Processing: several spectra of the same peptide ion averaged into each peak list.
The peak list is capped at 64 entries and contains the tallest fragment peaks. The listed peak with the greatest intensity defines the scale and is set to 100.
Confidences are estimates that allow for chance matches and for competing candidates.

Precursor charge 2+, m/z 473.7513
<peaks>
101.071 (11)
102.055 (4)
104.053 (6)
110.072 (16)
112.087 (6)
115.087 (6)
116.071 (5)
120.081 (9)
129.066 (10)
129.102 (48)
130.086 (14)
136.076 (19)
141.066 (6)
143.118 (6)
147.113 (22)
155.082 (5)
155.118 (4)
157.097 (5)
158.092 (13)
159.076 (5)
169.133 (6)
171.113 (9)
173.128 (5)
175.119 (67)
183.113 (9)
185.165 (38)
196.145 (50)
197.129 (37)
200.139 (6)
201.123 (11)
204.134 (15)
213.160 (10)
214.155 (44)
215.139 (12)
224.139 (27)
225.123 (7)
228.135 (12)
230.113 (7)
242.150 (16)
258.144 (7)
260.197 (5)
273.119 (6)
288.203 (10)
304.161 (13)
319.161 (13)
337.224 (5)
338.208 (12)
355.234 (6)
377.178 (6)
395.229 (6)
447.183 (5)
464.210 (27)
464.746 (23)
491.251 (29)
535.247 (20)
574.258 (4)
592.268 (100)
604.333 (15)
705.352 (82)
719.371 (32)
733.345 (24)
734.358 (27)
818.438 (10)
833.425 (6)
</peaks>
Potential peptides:
  QLLGASSDR, 99%
Modifications: none
Matched intensity: 49%
Cleavages seen: 7 of 8
Interpreted peaks: 175.119 y1, 377.178 y3, 464.210 y4, 535.247 y5, 592.268 y6, 705.352 y7, 818.438 y8, 242.150 b2, 355.234 b3, 158.092 y1-NH3, 273.119 y2-NH3, 447.183 y4-NH3, 574.258 y6-H2O, 224.139 b2-H2O, 225.123 b2-NH3, 337.224 b3-H2O, 338.208 b3-NH3, 395.229 b4-NH3, 101.071 a1, 214.155 a2, 464.746 parent-H2O++, 129.066 int GA, 141.066 int AS-H2O, 143.118 int LG-CO, 159.076 int AS, 171.113 int LG, 112.087 imm(R-NH3)

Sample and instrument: The sample was taken from Escherichia coli. Fragmented by HCD.